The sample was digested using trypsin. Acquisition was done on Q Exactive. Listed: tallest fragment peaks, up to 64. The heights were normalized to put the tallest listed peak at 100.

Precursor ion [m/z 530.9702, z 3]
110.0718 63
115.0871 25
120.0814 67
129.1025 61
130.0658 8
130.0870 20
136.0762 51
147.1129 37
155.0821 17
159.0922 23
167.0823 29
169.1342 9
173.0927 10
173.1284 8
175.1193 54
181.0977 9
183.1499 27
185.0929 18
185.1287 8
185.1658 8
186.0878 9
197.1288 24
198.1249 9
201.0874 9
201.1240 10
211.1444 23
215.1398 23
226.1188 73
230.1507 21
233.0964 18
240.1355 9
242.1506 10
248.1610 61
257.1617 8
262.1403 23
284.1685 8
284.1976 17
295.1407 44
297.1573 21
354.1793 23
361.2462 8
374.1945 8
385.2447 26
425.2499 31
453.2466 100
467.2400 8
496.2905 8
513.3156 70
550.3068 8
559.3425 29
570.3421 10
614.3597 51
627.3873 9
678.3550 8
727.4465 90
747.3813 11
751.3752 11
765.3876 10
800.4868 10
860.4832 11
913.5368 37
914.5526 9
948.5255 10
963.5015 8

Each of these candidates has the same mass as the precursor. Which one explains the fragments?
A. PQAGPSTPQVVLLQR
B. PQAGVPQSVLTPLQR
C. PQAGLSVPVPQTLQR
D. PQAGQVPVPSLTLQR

(B)

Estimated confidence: 99%
Marked peaks: 175.1193 y1, 198.1249 a2, 226.1188 b2, 257.1617 y4(2+), 297.1573 b3, 354.1793 b4, 425.2499 a5, 453.2466 b5, 496.2905 y4-NH3, 513.3156 y4, 550.3068 b6, 614.3597 y5, 678.3550 b7, 727.4465 y6, 747.3813 b8-H2O, 765.3876 b8, 913.5368 y8